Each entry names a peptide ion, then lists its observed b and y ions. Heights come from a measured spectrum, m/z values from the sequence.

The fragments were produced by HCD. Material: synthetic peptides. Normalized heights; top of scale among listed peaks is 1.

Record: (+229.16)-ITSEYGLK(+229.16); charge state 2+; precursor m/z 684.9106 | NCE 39
    343.2543[0.880] = b1
    376.2757[1.000] = y1
    444.3019[0.370] = b2
    531.3340[0.290] = b3
    546.3813[0.550] = y3
    660.3766[0.620] = b4
    709.4446[0.540] = y4
    823.4399[0.250] = b5
    838.4872[0.120] = y5
    880.4614[0.360] = b6
    925.5192[0.250] = y6
    993.5454[0.160] = b7
    1026.5669[0.410] = y7

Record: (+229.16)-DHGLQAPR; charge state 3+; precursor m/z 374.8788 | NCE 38
    136.5895[0.050] = y2^2
    172.1080[0.020] = y3^2
    175.1190[0.500] = y1
    241.6317[1.000] = b2^2
    270.1424[0.220] = b3^2
    272.1717[0.230] = y2
    343.2088[0.250] = y3
    345.1971[0.640] = b1
    471.2674[0.400] = y4
    482.2561[0.140] = b2
    539.2775[0.440] = b3
    584.3515[0.080] = y5
    641.3729[0.090] = y6
    652.3616[0.040] = b4

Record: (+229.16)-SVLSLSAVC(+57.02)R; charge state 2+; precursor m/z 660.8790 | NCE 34
    175.1190[0.950] = y1
    317.2022[0.790] = b1
    335.1496[0.160] = y2
    416.2707[0.840] = b2
    434.2180[0.080] = y3
    505.2551[0.130] = y4
    529.3547[0.700] = b3
    592.2872[0.310] = y5
    616.3867[0.600] = b4
    705.3712[0.330] = y6
    729.4708[0.470] = b5
    792.4033[0.860] = y7
    816.5028[0.590] = b6
    887.5400[0.870] = b7
    905.4873[1.000] = y8
    986.6083[0.670] = b8
    1004.5557[0.680] = y9
    1146.6390[0.320] = b9

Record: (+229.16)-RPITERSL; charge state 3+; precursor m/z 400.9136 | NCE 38
    132.1019[0.250] = y1
    193.6393[0.410] = b1^2
    219.1339[0.160] = y2
    298.7077[0.040] = b3^2
    349.2315[0.120] = b4^2
    375.2350[0.210] = y3
    386.2713[0.110] = b1
    408.2347[0.050] = y7^2
    413.7528[0.390] = b5^2
    504.2776[0.350] = y4
    605.3253[1.000] = y5
    718.4094[0.120] = y6
    815.4622[0.300] = y7
    826.4984[0.040] = b5